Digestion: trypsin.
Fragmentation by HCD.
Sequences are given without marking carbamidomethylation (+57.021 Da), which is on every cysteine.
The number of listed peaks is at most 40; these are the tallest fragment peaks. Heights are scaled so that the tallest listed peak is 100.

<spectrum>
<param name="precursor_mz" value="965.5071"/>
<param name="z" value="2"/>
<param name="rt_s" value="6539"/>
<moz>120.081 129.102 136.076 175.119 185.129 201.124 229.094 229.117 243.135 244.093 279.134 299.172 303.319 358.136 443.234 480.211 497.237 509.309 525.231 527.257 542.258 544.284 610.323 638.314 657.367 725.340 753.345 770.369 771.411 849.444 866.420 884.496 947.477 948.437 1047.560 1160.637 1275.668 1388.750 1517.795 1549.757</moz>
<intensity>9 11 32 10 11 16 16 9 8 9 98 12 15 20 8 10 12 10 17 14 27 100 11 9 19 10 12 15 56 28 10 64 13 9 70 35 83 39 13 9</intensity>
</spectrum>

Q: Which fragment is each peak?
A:
136.076 → immonium Y
175.119 → y1
185.129 → b2
201.124 → internal-ID-CO
229.094 → internal-NN
229.117 → internal-ID
243.135 → internal-EI
244.093 → internal-NE
299.172 → b3
358.136 → internal-NNE
525.231 → b5-NH3
527.257 → y5-NH3
542.258 → b5
544.284 → y5
638.314 → b6-NH3
657.367 → y6
753.345 → b7-NH3
770.369 → b7
771.411 → y7
866.420 → b8-NH3
884.496 → y8
1047.560 → y9
1160.637 → y10
1275.668 → y11
1388.750 → y12
1517.795 → y13

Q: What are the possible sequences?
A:
* LANNEIDLYINLPSANR	99%

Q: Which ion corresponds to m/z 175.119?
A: Peak at m/z 175.119, assigned y1: the last residue (R), charge 1+.

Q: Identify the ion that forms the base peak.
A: m/z 544.284 is labelled y5, which refers to the last 5 residues (PSANR), charge 1+.

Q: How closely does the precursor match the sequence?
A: The calculated m/z comes out at 965.5051, for an error of +2.1 ppm.

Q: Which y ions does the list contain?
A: y1, y5, y6, y7, y8, y9, y10, y11, y12 and y13.